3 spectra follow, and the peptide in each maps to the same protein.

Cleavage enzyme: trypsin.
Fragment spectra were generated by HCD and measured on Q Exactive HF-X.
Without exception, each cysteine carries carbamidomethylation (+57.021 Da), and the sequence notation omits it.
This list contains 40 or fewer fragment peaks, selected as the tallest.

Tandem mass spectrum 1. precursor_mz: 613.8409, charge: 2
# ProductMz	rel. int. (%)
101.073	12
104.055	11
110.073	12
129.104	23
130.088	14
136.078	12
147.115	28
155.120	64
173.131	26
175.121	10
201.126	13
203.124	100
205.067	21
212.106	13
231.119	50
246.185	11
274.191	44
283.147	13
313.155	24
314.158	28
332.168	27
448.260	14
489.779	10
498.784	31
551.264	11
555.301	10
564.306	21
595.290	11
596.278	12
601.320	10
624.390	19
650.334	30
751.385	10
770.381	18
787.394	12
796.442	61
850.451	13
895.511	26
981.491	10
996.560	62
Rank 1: VMTVGDHQLVK [almost certain]
Peak assignments: 101.073 is imm. Q; 104.055 is imm. M; 110.073 is imm. H; 129.104 is y(1)-H2O; 130.088 is y(1)-NH3; 147.115 is y(1); 173.131 is internal TV-CO; 201.126 is internal TV; 203.124 is a(2); 231.119 is b(2); 246.185 is y(2); 314.158 is b(3)-H2O; 332.168 is b(3); 448.260 is y(8)++; 489.779 is y(9)-H2O++; 498.784 is y(9)++; 555.301 is y(10)-H2O++; 564.306 is y(10)++; 624.390 is y(5); 796.442 is y(7); 895.511 is y(8); 981.491 is b(9); 996.560 is y(9)

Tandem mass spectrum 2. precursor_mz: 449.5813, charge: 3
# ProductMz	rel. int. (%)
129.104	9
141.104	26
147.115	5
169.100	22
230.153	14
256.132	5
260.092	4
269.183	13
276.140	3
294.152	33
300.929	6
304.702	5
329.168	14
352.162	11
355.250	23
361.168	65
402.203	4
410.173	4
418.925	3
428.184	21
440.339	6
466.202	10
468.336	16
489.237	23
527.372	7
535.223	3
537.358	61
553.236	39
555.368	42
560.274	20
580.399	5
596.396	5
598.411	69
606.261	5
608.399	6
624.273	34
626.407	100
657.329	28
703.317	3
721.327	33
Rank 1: RVVISAPASGDM(ox)K [almost certain]
Peak assignments: 129.104 is y(1)-H2O; 141.104 is internal AP-CO; 147.115 is y(1); 169.100 is internal AP; 230.153 is y(2)-CH4SO; 256.132 is internal SAP; 260.092 is internal SGD; 269.183 is b(5)-H2O++; 276.140 is y(2)-H2O; 294.152 is y(2); 304.702 is b(6)-H2O++; 329.168 is y(7)-CH4SO++; 352.162 is y(7)-H2O++; 355.250 is b(3); 361.168 is y(7)++; 402.203 is y(4)-CH4SO; 428.184 is internal PASGD; 440.339 is a(4); 466.202 is y(4); 468.336 is b(4); 489.237 is y(5)-CH4SO; 527.372 is a(5); 535.223 is y(5)-H2O; 537.358 is b(5)-H2O; 553.236 is y(5); 555.368 is b(5); 560.274 is y(6)-CH4SO; 598.411 is a(6); 606.261 is y(6)-H2O; 608.399 is b(6)-H2O; 624.273 is y(6); 626.407 is b(6); 657.329 is y(7)-CH4SO; 703.317 is y(7)-H2O; 721.327 is y(7)

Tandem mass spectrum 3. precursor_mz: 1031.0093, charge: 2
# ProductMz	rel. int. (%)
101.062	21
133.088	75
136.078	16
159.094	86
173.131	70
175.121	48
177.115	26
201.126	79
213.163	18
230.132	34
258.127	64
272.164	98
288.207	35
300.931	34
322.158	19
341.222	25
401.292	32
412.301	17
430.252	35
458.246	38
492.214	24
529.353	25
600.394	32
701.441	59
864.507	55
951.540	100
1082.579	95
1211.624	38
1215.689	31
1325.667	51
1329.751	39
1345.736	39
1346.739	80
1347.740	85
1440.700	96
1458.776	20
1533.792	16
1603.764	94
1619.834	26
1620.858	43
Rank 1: TVAWYDNEMSYTAQLIR [almost certain]
Peak assignments: 136.078 is imm. Y; 159.094 is imm. W; 173.131 is a(2); 175.121 is y(1); 201.126 is b(2); 230.132 is internal AW-CO; 258.127 is internal AW; 272.164 is b(3); 288.207 is y(2); 401.292 is y(3); 430.252 is a(4); 458.246 is b(4); 529.353 is y(4); 600.394 is y(5); 701.441 is y(6); 864.507 is y(7); 951.540 is y(8); 1082.579 is y(9); 1211.624 is y(10); 1325.667 is y(11); 1440.700 is y(12); 1603.764 is y(13)

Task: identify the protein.
Glyceraldehyde-3-phosphate dehydrogenase (gap, A0A2R7ZY66, Carnobacterium divergens).

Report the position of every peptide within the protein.
RVVISAPASGDMK (116-128), VMTVGDHQLVK (298-308), TVAWYDNEMSYTAQLIR (309-325).

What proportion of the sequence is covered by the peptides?
12% (41 of 334 residues).